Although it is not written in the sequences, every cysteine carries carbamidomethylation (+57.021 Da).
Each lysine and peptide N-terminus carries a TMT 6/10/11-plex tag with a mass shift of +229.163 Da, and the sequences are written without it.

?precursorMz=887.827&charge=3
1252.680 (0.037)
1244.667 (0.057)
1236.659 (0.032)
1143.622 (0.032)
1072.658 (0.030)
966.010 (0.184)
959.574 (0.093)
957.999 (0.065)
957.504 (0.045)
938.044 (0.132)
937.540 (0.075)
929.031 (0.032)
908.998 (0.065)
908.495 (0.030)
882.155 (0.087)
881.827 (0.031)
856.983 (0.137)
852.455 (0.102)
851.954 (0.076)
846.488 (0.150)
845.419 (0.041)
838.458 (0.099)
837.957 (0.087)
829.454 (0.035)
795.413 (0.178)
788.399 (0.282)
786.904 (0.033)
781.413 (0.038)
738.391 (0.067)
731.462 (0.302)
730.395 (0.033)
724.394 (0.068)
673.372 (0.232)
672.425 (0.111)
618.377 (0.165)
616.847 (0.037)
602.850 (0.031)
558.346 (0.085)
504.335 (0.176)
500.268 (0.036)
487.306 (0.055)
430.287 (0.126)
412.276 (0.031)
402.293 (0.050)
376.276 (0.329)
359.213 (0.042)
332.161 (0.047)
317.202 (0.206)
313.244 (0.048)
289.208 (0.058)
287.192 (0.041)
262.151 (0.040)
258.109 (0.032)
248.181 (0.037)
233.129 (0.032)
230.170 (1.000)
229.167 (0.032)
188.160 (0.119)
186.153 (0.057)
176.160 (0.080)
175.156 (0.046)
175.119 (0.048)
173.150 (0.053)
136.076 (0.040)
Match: SLQDDSKNENLLDLNQK [0.99]
Modifications: only the fixed ones
Calculated mass: 2660.4590 Da
Share of listed intensity explained: 73%
Backbone bonds with an ion: 14 of 16
Source protein: Bridge-like lipid transfer protein family member 2 (Bltp2, Q5SYL3)
Neutral mass: 2660.459 Da
Peak identities:
- 376.276: y1
- 504.335: y2
- 618.377: y3
- 731.462: y4
- 846.488: y5
- 959.574: y6
- 1072.658: y7
- 937.540: y12++
- 317.202: b1
- 430.287: b2
- 558.346: b3
- 673.372: b4
- 788.399: b5
- 616.847: b7++
- 738.391: b9++
- 795.413: b10++
- 851.954: b11++
- 908.495: b12++
- 966.010: b13++
- 487.306: y2-NH3
- 929.031: y12-NH3++
- 412.276: b2-H2O
- 786.904: b10-NH3++
- 957.504: b13-NH3++
- 289.208: a1
- 402.293: a2
- 881.827: prec-H2O+++
- 882.155: prec-NH3+++
- 230.170: intact tag
- 852.455: b11++ M+1
- 908.998: b12++ M+1
- 938.044: y12++ M+1
- 957.999: b13-NH3++ M+1

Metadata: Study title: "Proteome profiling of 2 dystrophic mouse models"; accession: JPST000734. Sample organism: Mus musculus. Proteome profiling of tibialis anterior muscle from wild-type C57BL/6 mice and two dystrophin-deficient Duchenne muscular dystrophy models (mdx and mdx52) at three ages, with three mice per group. Each age was analysed as one TMT10 set containing all three genotypes, then fractionated by peptide isoelectric focusing. The digestion used trypsin. Fragmentation: HCD; instrument: Q Exactive.